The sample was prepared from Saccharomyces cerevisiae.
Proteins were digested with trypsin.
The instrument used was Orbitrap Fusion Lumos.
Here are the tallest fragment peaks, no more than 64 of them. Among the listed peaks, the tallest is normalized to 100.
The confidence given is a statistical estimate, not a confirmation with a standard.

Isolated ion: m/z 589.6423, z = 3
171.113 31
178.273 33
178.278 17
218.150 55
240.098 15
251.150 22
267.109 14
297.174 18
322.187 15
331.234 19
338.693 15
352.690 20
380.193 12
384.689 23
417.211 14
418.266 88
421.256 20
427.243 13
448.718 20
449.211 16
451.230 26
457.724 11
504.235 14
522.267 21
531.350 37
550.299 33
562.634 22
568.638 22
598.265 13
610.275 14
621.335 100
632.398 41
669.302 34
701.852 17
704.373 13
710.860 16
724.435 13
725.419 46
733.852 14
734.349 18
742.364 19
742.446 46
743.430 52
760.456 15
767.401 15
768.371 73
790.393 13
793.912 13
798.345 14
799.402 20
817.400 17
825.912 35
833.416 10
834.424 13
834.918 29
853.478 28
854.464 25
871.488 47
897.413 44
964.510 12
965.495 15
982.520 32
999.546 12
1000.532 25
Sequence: unidentified